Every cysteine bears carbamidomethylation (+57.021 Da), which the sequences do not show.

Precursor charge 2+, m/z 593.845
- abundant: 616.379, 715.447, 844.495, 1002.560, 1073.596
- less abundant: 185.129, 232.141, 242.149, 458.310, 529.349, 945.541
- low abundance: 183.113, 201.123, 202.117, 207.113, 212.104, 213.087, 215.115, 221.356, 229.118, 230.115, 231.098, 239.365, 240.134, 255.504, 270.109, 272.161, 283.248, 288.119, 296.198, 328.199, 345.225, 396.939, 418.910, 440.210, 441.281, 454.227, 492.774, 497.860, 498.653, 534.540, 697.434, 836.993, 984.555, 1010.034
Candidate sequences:
  LAGTEVSALLGR (confidence 0.99)
Chemical formula: C51H91N15O17
Explained intensity: 91%
Cleavages seen: 10 of 11
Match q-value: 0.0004
Precursor neutral mass: 1185.675 Da
Residues the ladder does not order: G11-R12
What each peak is: 616.379: y6 | 1002.560: y10 | 715.447: y7 | 844.495: y8 | 1073.596: y11 | 185.129: b2 | 529.349: y5 | 458.310: y4 | 945.541: y9 | 232.141: y2 | 242.149: b3 | 984.555: y10-H2O | 272.161: internal SAL | 270.109: internal GTE-H2O | 697.434: y7-H2O | 345.225: y3 | 492.774: y10-H2O++ | 288.119: internal GTE | 454.227: b5-H2O | 201.123: internal EV-CO | 212.104: internal AGT-H2O | 231.098: internal TE | 328.199: y3-NH3 | 229.118: internal EV | 441.281: y4-NH3 | 213.087: internal TE-H2O | 215.115: y2-NH3 | 230.115: internal AGT

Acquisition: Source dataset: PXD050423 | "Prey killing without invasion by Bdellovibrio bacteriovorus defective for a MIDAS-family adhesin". Proteomics of empty E. coli prey bdelloplasts left after predation by a Bdellovibrio bacteriovorus mutant lacking the MIDAS adhesin gene bd0875. The aim was to show that predator proteins secreted during failed invasion remain in the dead prey. A single enriched sample was analysed. Experimental condition: organism: Escherichia coli prey with Bdellovibrio bacteriovorus predator; strain: B. bacteriovorus HD100 Δbd0875 on E. coli S17-1; material: empty bdelloplasts enriched by Percoll gradient; genotype: predator deletion of bd0875 (MIDAS adhesin). Digestion protease: trypsin. Spectra from Q Exactive, fragmentation method HCD.